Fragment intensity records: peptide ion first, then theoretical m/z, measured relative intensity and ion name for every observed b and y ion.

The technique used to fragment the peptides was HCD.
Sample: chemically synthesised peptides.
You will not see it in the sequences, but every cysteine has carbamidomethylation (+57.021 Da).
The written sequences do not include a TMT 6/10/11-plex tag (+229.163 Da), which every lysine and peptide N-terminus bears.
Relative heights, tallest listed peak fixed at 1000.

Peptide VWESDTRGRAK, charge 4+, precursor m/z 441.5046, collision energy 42
272.8504 | 40 y5 3+
306.5329 | 1000 y6 3+
329.2386 | 860 b1
330.7213 | 220 y4 2+
373.8859 | 50 y8 3+
376.2757 | 410 y1
447.3128 | 240 y2
459.2957 | 170 y6 2+
478.9265 | 70 y10 3+
515.3179 | 370 b2
624.8466 | 40 y9 2+
644.3605 | 200 b3
717.8862 | 80 y10 2+
731.3926 | 90 b4
846.4195 | 320 b5

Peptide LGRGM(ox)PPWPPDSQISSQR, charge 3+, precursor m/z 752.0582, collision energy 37
175.1190 | 210 y1
278.6920 | 70 b3 2+
303.1775 | 30 y2
307.2028 | 50 b4 2+
343.2543 | 50 b1
380.7205 | 100 b5 2+
390.2096 | 40 y3
400.2757 | 20 b2
429.2469 | 120 b6 2+
477.2416 | 130 y4
477.7733 | 90 b7 2+
509.2516 | 190 y9 2+
556.3768 | 20 b3
557.7780 | 1000 y10 2+
570.8129 | 240 b8 2+
590.3256 | 80 y5
613.3983 | 20 b4
619.3393 | 30 b9 2+
718.3842 | 80 y6
725.3792 | 170 b11 2+
747.8704 | 80 y13 2+
760.4337 | 40 b5
805.4163 | 580 y7
832.9244 | 50 b13 2+
857.4865 | 40 b6
920.4432 | 140 y8
1017.4960 | 740 y9
1114.5487 | 610 y10
1140.6185 | 50 b8
1300.6281 | 30 y11
1397.6808 | 30 y12
1494.7335 | 30 y13

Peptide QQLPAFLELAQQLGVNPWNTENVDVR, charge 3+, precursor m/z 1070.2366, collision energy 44
120.0811 | 420 imm. F
175.1190 | 340 y1
274.1874 | 1000 y2
358.2288 | 310 b1
389.2143 | 80 y3
486.2874 | 820 b2
488.2827 | 30 y4
599.3714 | 980 b3
602.3256 | 90 y5
696.4242 | 60 b4
731.3682 | 40 y6
767.4613 | 880 b5
832.4159 | 60 y7
914.5297 | 810 b6
946.4589 | 70 y8
1027.6138 | 200 b7
1132.5382 | 30 y9
1156.6564 | 300 b8
1229.5909 | 170 y10
1269.7405 | 60 b9
1340.7776 | 30 b10
1343.6339 | 60 y11
1442.7023 | 20 y12
1499.7238 | 60 y13

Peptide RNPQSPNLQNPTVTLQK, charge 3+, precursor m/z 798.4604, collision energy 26
363.2164 | 54 b4 2+
376.2757 | 216 y1
386.2713 | 27 b1
406.7325 | 54 b5 2+
500.3142 | 81 b2
504.3343 | 351 y2
508.3211 | 216 y7 2+
512.2803 | 108 b7 2+
565.3425 | 54 y8 2+
568.8223 | 162 b8 2+
617.4184 | 216 y3
632.8516 | 567 b9 2+
689.8730 | 1000 b10 2+
718.4661 | 595 y4
725.4256 | 54 b4
738.3995 | 81 b11 2+
788.9233 | 406 b12 2+
791.4617 | 54 y12 2+
812.4576 | 81 b5
817.5345 | 189 y5
838.4575 | 297 b13 2+
888.9813 | 216 b14 2+
918.5822 | 108 y6
945.5234 | 135 b15 2+
947.5334 | 54 y15 2+
1009.5527 | 81 b16 2+
1015.6349 | 514 y7
1023.5533 | 27 b7
1129.6779 | 162 y8
1136.6373 | 54 b8
1264.6959 | 81 b9
1378.7389 | 135 b10

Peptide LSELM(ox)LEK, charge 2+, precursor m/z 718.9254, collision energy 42
343.2543 | 720 b1
376.2757 | 800 y1
430.2863 | 460 b2
505.3183 | 400 y2
559.3289 | 1000 b3
618.4024 | 310 y3
672.4130 | 510 b4
765.4378 | 20 y4
819.4484 | 40 b5
878.5219 | 10 y5
1061.5751 | 10 b7
1094.5964 | 10 y7

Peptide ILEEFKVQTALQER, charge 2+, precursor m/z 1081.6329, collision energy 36
175.1190 | 770 y1
304.1616 | 110 y2
343.2543 | 1000 b1
432.2201 | 160 y3
456.3383 | 450 b2
545.3042 | 170 y4
585.3809 | 520 b3
616.3413 | 220 y5
651.3906 | 70 y9 2+
659.4128 | 60 b7 2+
714.4235 | 450 b4
717.3890 | 190 y6
723.4421 | 160 b8 2+
724.9248 | 210 y10 2+
773.9659 | 130 b9 2+
789.4460 | 230 y11 2+
809.4844 | 260 b10 2+
845.4476 | 250 y7
853.9673 | 90 y12 2+
861.4919 | 190 b5
866.0265 | 210 b11 2+
910.5094 | 280 y13 2+
930.0558 | 220 b12 2+
944.5160 | 340 y8
994.5771 | 250 b13 2+
1218.7499 | 340 b6
1301.7739 | 170 y9
1317.8182 | 190 b7
1445.8768 | 110 b8
1448.8423 | 230 y10
1577.8849 | 180 y11
1617.9617 | 50 b10
1706.9275 | 130 y12
1820.0115 | 190 y13
1988.1469 | 80 b13

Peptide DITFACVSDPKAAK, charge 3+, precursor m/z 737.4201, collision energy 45
345.1971 | 1000 b1
376.2757 | 240 y1
438.3076 | 30 y4 2+
447.3128 | 130 y2
458.2812 | 270 b2
486.8340 | 420 y5 2+
518.3500 | 180 y3
544.3474 | 10 y6 2+
559.3289 | 300 b3
706.3973 | 170 b4
777.4344 | 120 b5
937.4651 | 50 b6
972.6606 | 50 y5
1036.5334 | 20 b7
1238.5924 | 30 b9

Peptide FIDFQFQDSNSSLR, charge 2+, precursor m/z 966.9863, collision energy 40
175.1190 | 480 y1
288.2030 | 70 y2
375.2350 | 70 y3
377.2386 | 840 b1
462.2671 | 80 y4
490.3227 | 220 b2
576.3100 | 50 y5
605.3496 | 1000 b3
663.3420 | 930 y6
752.4180 | 250 b4
778.3690 | 80 y7
880.4766 | 400 b5
906.4276 | 80 y8
1027.5450 | 110 b6
1053.4960 | 120 y9
1155.6036 | 40 b7
1181.5546 | 60 y10
1270.6306 | 70 b8
1328.6229 | 320 y11
1357.6626 | 10 b9
1443.6499 | 90 y12
1556.7340 | 60 y13
1558.7375 | 20 b11
1758.8536 | 30 b13

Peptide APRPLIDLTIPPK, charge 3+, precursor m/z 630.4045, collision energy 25
285.6943 | 442 y3 2+
376.2757 | 135 y1
439.2947 | 19 b6 2+
473.3285 | 115 y2
496.8082 | 596 b7 2+
553.3502 | 58 b8 2+
570.3813 | 789 y3
603.8740 | 212 b9 2+
651.4139 | 154 b4
660.4161 | 1000 b10 2+
683.4653 | 38 y4
708.9424 | 38 b11 2+
784.5130 | 19 y5
795.0031 | 38 y12 2+
897.5970 | 212 y6
1206.7407 | 58 b9
1319.8248 | 173 b10

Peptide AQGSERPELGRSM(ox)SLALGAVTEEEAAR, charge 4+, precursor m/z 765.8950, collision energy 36
175.1190 | 539 y1
301.2073 | 154 b1
317.1932 | 385 y3
429.7352 | 769 b6 2+
446.2358 | 308 y4
470.9265 | 154 b11 3+
542.7828 | 231 b8 2+
573.3194 | 77 b4
575.2784 | 461 y5
599.3249 | 77 b9 2+
639.3334 | 77 b16 3+
696.0353 | 77 b18 3+
702.3620 | 231 b5
704.3210 | 385 y6
719.7143 | 308 b19 3+
749.4022 | 154 b12 2+
752.7371 | 231 b20 3+
786.4197 | 154 b21 3+
787.0726 | 154 y22 3+
805.3687 | 1000 y7
829.4339 | 154 b22 3+
830.0869 | 77 y23 3+
872.4481 | 154 b23 3+
904.4371 | 385 y8
915.4623 | 231 b24 3+
939.1413 | 77 b25 3+
962.8203 | 77 b26 3+
975.4742 | 231 y9
989.0071 | 77 y19 2+
1032.4956 | 769 y10
1102.0548 | 231 y21 2+
1145.5797 | 308 y11
1216.6168 | 231 y12
1329.7009 | 154 y13
1416.7329 | 77 y14

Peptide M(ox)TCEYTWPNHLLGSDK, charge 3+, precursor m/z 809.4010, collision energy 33
376.2757 | 510 y1
377.2056 | 40 b1
478.2533 | 20 b2
491.3027 | 100 y2
499.7953 | 150 y7 2+
578.3347 | 120 y3
605.3431 | 250 y9 2+
635.3562 | 760 y4
698.3828 | 60 y10 2+
748.4402 | 1000 y5
748.9066 | 20 y11 2+
767.3265 | 120 b4
783.3394 | 160 b10 2+
839.8814 | 80 b11 2+
861.5243 | 370 y6
896.4234 | 30 b12 2+
930.3898 | 80 b5
968.4502 | 60 b14 2+
974.9749 | 20 y14 2+
998.5832 | 60 y7
1031.4375 | 180 b6
1112.6261 | 60 y8
1209.6790 | 120 y9
1217.5168 | 110 b7
1428.6125 | 50 b9